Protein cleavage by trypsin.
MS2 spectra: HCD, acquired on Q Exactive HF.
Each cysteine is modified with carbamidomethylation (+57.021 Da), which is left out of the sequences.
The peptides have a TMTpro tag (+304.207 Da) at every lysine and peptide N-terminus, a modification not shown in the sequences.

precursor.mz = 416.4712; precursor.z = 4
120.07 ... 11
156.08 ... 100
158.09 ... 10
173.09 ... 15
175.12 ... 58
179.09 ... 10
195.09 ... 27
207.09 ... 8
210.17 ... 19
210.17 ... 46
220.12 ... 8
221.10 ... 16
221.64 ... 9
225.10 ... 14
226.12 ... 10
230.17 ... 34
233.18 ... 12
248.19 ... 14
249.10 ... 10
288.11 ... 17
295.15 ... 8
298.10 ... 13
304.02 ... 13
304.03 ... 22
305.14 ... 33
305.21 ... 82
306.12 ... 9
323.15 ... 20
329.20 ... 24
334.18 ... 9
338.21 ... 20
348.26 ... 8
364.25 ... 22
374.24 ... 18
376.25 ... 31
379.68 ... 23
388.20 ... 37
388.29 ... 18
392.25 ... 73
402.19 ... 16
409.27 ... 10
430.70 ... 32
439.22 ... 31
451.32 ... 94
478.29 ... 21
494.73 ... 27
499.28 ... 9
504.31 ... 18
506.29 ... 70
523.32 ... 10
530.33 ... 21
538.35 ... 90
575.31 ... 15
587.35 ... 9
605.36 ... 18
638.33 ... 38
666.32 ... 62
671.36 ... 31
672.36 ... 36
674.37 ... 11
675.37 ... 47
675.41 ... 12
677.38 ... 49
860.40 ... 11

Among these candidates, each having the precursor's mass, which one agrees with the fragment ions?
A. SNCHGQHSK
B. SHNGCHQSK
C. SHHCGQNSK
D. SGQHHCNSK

A = SNCHGQHSK. Number of matched b and y ions: 12 for A, 5 for B, 3 for C and 3 for D.

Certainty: 0.99
Annotation:
305.21 tag ion
323.15 int HGQ
329.20 y3-H2O^2
338.21 y3^2
364.25 a1
392.25 b1
402.19 b4^2
430.70 b5^2
451.32 y1
478.29 a2
494.73 b6^2
499.28 y6^2
506.29 b2
538.35 y2
638.33 a3
666.32 b3
675.41 y3
860.40 b5